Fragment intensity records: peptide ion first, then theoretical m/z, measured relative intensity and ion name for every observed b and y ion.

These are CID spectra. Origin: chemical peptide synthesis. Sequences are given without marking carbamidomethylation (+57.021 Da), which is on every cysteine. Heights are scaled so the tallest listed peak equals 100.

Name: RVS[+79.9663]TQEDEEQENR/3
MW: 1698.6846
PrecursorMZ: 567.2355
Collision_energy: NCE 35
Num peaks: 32
175.119 9 y1
212.091 2 b3 2+
256.177 36 b2
273.635 13 y4 2+
289.162 37 y2
326.644 9 b5 2+
338.156 18 y5 2+
391.166 29 b6 2+
402.678 11 y6 2+
418.204 84 y3
423.175 2 b3
448.679 28 b7 2+
460.191 29 y7 2+
513.200 36 b8 2+
524.223 22 b4
546.263 100 y4
577.722 27 b9 2+
588.742 4 y9 2+
639.266 5 y10 2+
641.751 50 b10 2+
652.281 47 b5
675.306 52 y5
706.272 37 b11 2+
722.765 3 y11 2+
763.294 21 b12 2+
781.324 47 b6
804.348 19 y6
896.351 23 b7
919.375 13 y7
1025.394 20 b8
1048.418 4 y8
1154.436 7 b9

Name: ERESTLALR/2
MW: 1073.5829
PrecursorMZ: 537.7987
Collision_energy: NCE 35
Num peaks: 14
175.119 7 y1
251.616 2 b4 2+
286.151 4 b2
288.203 4 y2
359.240 9 y3
415.194 4 b3
472.324 7 y4
473.277 100 y8 2+
573.372 5 y5
660.404 13 y6
716.357 4 b6
787.394 13 b7
789.446 18 y7
900.479 16 b8

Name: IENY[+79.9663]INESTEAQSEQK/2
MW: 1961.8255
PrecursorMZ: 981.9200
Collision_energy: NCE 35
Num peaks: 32
275.171 4 y2
357.177 6 b3
404.214 13 y3
491.246 39 y4
504.236 4 y9 2+
568.757 6 y10 2+
600.207 39 b4
619.305 14 y5
625.778 10 y11 2+
682.320 6 y12 2+
690.342 55 y6
713.291 44 b5
819.384 36 y7
827.333 28 b6
860.857 29 y14 2+
920.432 49 y8
925.378 9 y15 2+
956.376 46 b7
1007.464 98 y9
1043.408 12 b8
1136.507 52 y10
1144.456 7 b9
1250.550 100 y11
1273.498 12 b10
1344.536 17 b11
1363.634 25 y12
1472.594 40 b12
1559.626 1 b13
1606.663 6 y13
1688.669 8 b14
1720.706 3 y14
1816.727 3 b15

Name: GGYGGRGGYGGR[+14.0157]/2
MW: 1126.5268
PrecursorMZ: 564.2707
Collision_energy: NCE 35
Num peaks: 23
189.135 13 y1
246.156 4 y2
278.114 8 b3
303.178 14 y3
335.135 5 b4
368.696 2 y7 2+
392.156 7 b5
397.207 4 y8 2+
425.718 15 y9 2+
441.696 2 b10 2+
466.241 12 y4
470.207 6 b11 2+
507.249 15 y10 2+
523.262 24 y5
535.760 12 y11 2+
548.258 50 b6
580.284 100 y6
605.279 7 b7
662.300 9 b8
736.385 1 y7
825.364 21 b9
882.385 15 b10
939.407 60 b11

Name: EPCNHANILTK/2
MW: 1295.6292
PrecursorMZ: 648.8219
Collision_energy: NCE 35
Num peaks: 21
248.160 17 y2
361.245 16 y3
387.133 3 b3
398.737 2 y7 2+
412.161 2 b7 2+
455.759 3 y8 2+
474.329 7 y4
501.176 4 b4
535.774 36 y9 2+
575.769 8 b10 2+
584.301 100 y10 2+
588.372 16 y5
659.409 20 y6
709.272 2 b6
796.468 17 y7
823.315 2 b7
910.510 8 y8
936.399 4 b8
1049.483 7 b9
1070.541 2 y9
1150.531 7 b10

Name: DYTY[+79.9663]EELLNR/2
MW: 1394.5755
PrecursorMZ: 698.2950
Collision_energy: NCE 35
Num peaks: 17
279.098 7 b2
289.162 35 y2
380.145 10 b3
402.246 58 y3
515.330 34 y4
559.250 100 y8 2+
623.175 9 b4
640.782 7 y9 2+
644.373 26 y5
752.217 10 b5
773.415 33 y6
881.260 21 b6
994.344 42 b7
1016.445 38 y7
1107.428 34 b8
1117.493 31 y8
1221.471 12 b9

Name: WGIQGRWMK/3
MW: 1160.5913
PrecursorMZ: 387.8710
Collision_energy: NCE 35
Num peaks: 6
147.113 5 y1
339.181 5 y5 2+
403.211 12 y6 2+
459.753 16 y7 2+
488.263 100 y8 2+
508.250 14 b8 2+

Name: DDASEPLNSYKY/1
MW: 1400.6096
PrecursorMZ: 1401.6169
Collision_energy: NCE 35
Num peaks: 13
560.271 4 y4
674.314 11 y5
728.310 3 b7
787.398 3 y6
842.353 3 b8
884.451 100 y7
929.385 6 b9
1013.494 6 y8
1092.448 8 b10
1100.526 9 y9
1171.563 77 y10
1220.543 3 b11
1286.590 40 y11

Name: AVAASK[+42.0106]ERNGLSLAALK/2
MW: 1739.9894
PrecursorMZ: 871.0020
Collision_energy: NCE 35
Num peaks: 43
260.197 10 y2
313.187 4 b4
331.234 24 y3
386.750 5 y8 2+
400.219 7 b5
402.271 28 y4
428.238 4 b8 2+
485.259 8 b9 2+
513.770 12 b10 2+
515.355 16 y5
521.822 2 y10 2+
570.325 21 b6
586.343 2 y11 2+
602.387 38 y6
613.828 33 b12 2+
670.370 29 b13 2+
671.396 10 y12 2+
699.367 18 b7
705.889 61 b14 2+
714.912 14 y13 2+
715.471 11 y7
741.407 36 b15 2+
750.431 26 y14 2+
772.493 19 y8
785.949 74 y15 2+
797.949 17 b16 2+
835.483 20 y16 2+
855.468 43 b8
886.536 15 y9
969.511 35 b9
1026.533 18 b10
1042.637 38 y10
1139.617 79 b11
1171.679 21 y11
1226.649 33 b12
1339.733 58 b13
1341.785 15 y12
1410.770 76 b14
1428.817 11 y13
1481.807 100 b15
1499.854 5 y14
1570.891 5 y15
1594.891 65 b16